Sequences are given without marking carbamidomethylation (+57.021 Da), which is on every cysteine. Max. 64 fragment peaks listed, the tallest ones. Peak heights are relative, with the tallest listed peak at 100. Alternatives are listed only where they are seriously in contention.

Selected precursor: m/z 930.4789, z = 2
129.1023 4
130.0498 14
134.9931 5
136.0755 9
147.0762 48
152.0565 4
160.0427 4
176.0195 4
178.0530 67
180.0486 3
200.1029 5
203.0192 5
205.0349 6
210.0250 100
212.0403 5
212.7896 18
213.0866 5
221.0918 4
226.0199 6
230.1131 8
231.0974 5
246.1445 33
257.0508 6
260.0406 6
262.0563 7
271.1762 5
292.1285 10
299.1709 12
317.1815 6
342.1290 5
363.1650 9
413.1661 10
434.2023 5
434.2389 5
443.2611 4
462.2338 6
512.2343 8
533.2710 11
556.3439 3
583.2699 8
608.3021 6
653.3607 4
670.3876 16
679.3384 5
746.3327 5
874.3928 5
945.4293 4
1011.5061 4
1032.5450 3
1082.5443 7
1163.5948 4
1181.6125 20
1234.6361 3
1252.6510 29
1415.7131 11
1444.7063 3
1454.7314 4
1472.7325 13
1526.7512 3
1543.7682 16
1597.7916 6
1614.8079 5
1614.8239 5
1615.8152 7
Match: LNKSINPDEAVAYGAAVQ, high, 99%
Chemical formula: C81H130N22O28
Monoisotopic mass: 1858.9425 Da
Error: +0.4 ppm
Bonds covered: 12 of 17
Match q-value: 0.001
Peptide ends: one end was not made by the enzyme
Ion assignments: [(130.05, "y1-NH3"), (136.08, "immonium Y"), (147.08, "y1"), (200.10, "internal-GAA"), (213.09, "internal-PD"), (221.09, "internal-YG"), (246.14, "y2"), (292.13, "internal-AYG"), (299.17, "y3-H2O"), (317.18, "y3"), (342.13, "internal-PDE"), (363.17, "internal-AYGA"), (413.17, "internal-PDEA"), (443.26, "b4"), (512.23, "internal-PDEAV"), (556.34, "b5"), (583.27, "internal-PDEAVA"), (608.30, "y6"), (653.36, "b6-NH3"), (670.39, "b6"), (679.34, "y7"), (1011.51, "b9"), (1082.54, "b10"), (1163.59, "b11-H2O"), (1181.61, "b11"), (1234.64, "b12-H2O"), (1252.65, "b12"), (1415.71, "b13"), (1454.73, "b14-H2O"), (1472.73, "b14"), (1526.75, "b15-NH3"), (1543.77, "b15"), (1597.79, "b16-NH3"), (1614.81, "b16"), (1615.82, "b16 M+1")]

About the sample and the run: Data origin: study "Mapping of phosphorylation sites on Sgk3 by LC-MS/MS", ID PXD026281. The biological material was derived from Homo sapiens. Sample details: strain: Sf9 insect cells (expression host); material: purified recombinant Sgk3 protein; extract: GluC digest. Digest: Glu-C. Analysis was carried out on Q Exactive. Fragments with a clear isotope pattern were recalculated as singly charged ions.